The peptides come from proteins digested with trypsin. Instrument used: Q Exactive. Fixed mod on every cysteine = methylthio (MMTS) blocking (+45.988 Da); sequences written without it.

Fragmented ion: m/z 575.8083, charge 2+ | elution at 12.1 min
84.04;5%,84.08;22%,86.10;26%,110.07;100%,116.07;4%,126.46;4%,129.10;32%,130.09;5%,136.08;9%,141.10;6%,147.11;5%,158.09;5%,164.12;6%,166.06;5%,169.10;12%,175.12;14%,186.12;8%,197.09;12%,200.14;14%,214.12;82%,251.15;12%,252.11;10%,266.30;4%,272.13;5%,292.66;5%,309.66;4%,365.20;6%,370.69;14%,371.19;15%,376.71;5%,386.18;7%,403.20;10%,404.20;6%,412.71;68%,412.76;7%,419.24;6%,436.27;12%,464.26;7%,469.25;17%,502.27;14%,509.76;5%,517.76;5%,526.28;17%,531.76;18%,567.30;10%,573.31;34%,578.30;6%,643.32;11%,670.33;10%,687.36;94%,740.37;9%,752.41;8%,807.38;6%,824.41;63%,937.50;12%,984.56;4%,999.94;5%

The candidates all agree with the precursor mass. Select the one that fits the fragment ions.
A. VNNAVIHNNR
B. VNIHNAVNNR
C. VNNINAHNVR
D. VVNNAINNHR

Answer B: VNIHNAVNNR. In terms of matched b and y ions, the counts are 8 for A, 13 for B, 5 for C and 2 for D.

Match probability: 0.99
Identified fragments: y1 +R at 175.12 | y3 +NN at 403.20 | y4 +V at 502.27 | y5 +A at 573.31 | y6 +N at 687.36 | y7 +H at 824.41 | y7++ at 412.71 | y8 +I at 937.50 | y8++ at 469.25 | y9++ +N at 526.28 | b2 +VN at 214.12 | b4 +IH at 464.26 | b5 +N at 578.30 | y1-NH3 at 158.09 | y2-NH3 at 272.13 | y3-NH3 at 386.18 | y6-NH3 at 670.33 | y7-NH3 at 807.38 | y7-NH3++ at 404.20 | y9-NH3++ at 517.76 | b2-NH3 at 197.09 | a2 at 186.12 | a4 at 436.27 | precursor-NH3++ at 567.30 | IH internal at 251.15 | HN internal at 252.11 | NIH internal at 365.20 | imm(L/I) at 86.10 | imm(H) at 110.07